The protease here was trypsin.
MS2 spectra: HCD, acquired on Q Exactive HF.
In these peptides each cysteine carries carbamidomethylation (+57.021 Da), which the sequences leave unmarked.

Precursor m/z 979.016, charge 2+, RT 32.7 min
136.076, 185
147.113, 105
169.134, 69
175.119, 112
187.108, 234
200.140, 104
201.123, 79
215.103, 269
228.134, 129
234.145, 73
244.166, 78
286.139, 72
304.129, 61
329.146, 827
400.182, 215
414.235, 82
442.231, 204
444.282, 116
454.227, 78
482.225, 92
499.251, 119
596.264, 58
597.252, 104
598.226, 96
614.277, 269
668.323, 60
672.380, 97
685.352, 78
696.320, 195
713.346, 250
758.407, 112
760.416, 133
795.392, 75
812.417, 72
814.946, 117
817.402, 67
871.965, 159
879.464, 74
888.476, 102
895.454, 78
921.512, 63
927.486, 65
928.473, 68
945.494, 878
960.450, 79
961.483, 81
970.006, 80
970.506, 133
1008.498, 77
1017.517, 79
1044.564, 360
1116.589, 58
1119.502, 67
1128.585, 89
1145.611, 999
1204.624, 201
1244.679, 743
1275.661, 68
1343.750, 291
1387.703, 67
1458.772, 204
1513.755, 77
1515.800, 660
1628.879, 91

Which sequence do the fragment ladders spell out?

Precursor m/z = 979.016, charge = 2+, neutral mass = 1956.017 Da.

y series, read from the C-terminus, beginning at water plus a proton (19.018):
y1 147.113: +128.095 = K
y2 234.145: +87.032 = S
y4 444.282: +210.137 = a gap that could be L/I + P
y6 760.416: +316.134 = a gap that could be C(+57.02) + R
y7 888.476: +128.060 = Q
y8 945.494: +57.018 = G
y9 1044.564: +99.070 = V
y10 1145.611: +101.047 = T
y11 1244.679: +99.068 = V
y12 1343.750: +99.071 = V
y13 1458.772: +115.022 = D
y14 1515.800: +57.028 = G
y15 1628.879: +113.079 = L/I
The gap from the last y ion to the whole peptide (MH+) is 328.15, which corresponds to a gap (residues unknown)

b series (read from the N-terminus; start 1.007, a proton):
b2 215.103: +214.096 = a gap that could be D + V
b3 329.146: +114.043 = N
b4 442.231: +113.085 = L/I
b5 499.251: +57.020 = G
b6 614.277: +115.026 = D
b7 713.346: +99.069 = V
b8 812.417: +99.071 = V
b(n) 1513.755: +701.338 = a gap (residues unknown)

What the steps support is <214.096>NLGDVVTVGQ<316.134><210.137>SK; they leave the rest open. I and L are not distinguished.

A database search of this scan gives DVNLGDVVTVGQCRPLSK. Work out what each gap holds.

The gap of 214.096 is DV, calculated 214.095.
The gap of 316.134 is C(cam)R, calculated 316.132.
The gap of 210.137 is PL, calculated 210.137.
Calculated mass 1956.010 Da; observed 1956.017 Da.

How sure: high, 99%
Marked peaks: 147.113 is y1+; 234.145 is y2+; 444.282 is y4+; 760.416 is y6+; 888.476 is y7+; 945.494 is y8+; 1044.564 is y9+; 1145.611 is y10+; 1244.679 is y11+; 1343.750 is y12+; 672.380 is y12++; 1458.772 is y13+; 1515.800 is y14+; 758.407 is y14++; 1628.879 is y15+; 814.946 is y15++; 871.965 is y16++; 215.103 is b2+; 329.146 is b3+; 442.231 is b4+; 499.251 is b5+; 614.277 is b6+; 713.346 is b7+; 812.417 is b8+; 1513.755 is b14+; 927.486 is y8-H2O+; 928.473 is y8-NH3+; 1128.585 is y10-NH3+; 482.225 is b5-NH3+; 596.264 is b6-H2O+; 597.252 is b6-NH3+; 696.320 is b7-NH3+; 795.392 is b8-NH3+; 895.454 is b9-H2O+; 187.108 is a2+; 414.235 is a4+; 685.352 is a7+; 970.006 is parent-H2O++; 970.506 is parent-NH3++; 200.140 is internal-NL-CO; 201.123 is internal-VT; 228.134 is internal-NL; 286.139 is internal-LGD; 400.182 is internal-NLGD